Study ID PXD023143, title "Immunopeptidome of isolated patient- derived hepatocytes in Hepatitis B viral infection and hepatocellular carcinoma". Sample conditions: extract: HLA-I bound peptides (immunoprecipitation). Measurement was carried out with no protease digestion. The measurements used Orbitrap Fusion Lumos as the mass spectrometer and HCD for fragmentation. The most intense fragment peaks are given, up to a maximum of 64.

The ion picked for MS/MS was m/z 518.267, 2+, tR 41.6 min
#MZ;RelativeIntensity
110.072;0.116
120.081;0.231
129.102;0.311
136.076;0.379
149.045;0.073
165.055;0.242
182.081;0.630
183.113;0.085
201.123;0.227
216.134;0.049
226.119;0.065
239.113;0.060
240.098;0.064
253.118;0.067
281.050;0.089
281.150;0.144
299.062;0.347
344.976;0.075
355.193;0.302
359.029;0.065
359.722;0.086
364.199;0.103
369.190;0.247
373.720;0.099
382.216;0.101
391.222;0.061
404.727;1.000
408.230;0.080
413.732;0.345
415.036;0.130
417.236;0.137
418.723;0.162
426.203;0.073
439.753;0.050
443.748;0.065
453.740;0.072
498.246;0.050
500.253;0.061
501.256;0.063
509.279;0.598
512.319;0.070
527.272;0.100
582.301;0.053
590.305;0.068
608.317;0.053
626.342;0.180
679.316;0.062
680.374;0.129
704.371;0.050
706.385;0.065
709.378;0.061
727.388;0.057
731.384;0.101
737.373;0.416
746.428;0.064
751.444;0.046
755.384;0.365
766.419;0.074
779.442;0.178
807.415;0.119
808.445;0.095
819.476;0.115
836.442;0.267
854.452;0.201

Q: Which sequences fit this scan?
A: EVKHGGFVY
Probability correct: 0.99

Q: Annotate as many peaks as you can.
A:
110.072	imm H
120.081	imm F
136.076	imm Y
182.081	y1
201.123	a2
281.150	y2
369.190	b7-H2O++
418.723	b8-H2O++
590.305	b6-H2O
608.317	b6
679.316	y6
727.388	a7
737.373	b7-H2O
755.384	b7
807.415	y7
836.442	b8-H2O
854.452	b8

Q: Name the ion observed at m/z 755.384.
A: Ion b7 is the peak at m/z 755.384: the first 7 residues (EVKHGGF), charge 1+.

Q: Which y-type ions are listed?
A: y1, y2, y6 and y7.